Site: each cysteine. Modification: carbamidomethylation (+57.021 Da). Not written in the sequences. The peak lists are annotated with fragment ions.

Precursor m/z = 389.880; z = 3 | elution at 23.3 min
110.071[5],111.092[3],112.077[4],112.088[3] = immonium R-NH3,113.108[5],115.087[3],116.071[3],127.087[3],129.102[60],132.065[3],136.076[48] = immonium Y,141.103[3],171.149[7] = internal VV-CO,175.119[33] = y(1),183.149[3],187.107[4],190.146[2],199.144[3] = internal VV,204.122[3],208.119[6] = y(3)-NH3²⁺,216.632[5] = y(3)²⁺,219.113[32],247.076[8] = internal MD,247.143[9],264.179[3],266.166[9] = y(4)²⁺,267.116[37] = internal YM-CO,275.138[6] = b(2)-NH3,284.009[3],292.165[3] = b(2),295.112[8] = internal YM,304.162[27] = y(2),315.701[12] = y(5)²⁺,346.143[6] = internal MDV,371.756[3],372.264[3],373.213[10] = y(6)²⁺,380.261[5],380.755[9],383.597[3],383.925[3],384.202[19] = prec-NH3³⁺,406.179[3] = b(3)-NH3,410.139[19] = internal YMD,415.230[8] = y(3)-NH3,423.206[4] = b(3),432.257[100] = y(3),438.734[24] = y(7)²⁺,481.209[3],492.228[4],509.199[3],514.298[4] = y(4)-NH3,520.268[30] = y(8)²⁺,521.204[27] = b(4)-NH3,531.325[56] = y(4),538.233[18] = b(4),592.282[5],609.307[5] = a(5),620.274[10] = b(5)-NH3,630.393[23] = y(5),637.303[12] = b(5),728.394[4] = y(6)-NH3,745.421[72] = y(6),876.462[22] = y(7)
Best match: KYMDVVKER
How sure: 99%
Mods: none
Elemental formula: C51H86N14O15S
Theoretical neutral mass: 1166.6118 Da
Matched intensity: 78%
Backbone bonds with an ion: 8 of 8
Residues the ladder does not order: none

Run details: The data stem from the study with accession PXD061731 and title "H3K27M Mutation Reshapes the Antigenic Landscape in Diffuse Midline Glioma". Organism of origin: Homo sapiens. Conditions of this sample: strain: BT245; material: cells; genotype: H3K27M knockout (mutant H3F3A allele disrupted); health: diffuse midline glioma, H3K27-altered; treatment: untreated; medium: tumour stem medium; extract: HLA class I immunoprecipitation (W6/32). The peptides were measured without protease digestion. For these measurements the instrument was Orbitrap Exploris 480 and fragmentation was done by HCD.